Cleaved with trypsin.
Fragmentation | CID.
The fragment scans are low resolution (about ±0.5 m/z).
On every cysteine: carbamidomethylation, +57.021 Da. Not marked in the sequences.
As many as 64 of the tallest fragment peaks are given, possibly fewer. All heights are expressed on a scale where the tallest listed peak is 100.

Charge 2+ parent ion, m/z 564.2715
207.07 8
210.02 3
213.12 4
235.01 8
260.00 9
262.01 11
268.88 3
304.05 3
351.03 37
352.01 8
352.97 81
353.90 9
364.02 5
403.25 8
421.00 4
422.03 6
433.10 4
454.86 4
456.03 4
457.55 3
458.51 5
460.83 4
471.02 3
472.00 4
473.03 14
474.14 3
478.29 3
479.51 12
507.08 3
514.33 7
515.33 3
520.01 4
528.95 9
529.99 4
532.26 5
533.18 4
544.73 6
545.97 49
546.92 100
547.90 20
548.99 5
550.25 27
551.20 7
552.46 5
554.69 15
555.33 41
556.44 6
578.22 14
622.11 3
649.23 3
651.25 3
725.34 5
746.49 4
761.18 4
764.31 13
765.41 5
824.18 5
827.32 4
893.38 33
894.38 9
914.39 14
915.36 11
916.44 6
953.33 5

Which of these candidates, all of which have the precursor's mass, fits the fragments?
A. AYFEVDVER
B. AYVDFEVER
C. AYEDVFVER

C

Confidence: firm, 99%
Explained peaks:
ion	m/z
a2	207.07
b2	235.01
y2	304.05
b3	364.02
y3	403.25
y8++	528.95
y4-H2O	532.26
y4	550.25
y4 M+1	551.20
prec-H2O++	555.33
b5	578.22
y5	649.23
b6	725.34
y6	764.31
y6 M+1	765.41
y7	893.38
y7 M+1	894.38
b8	953.33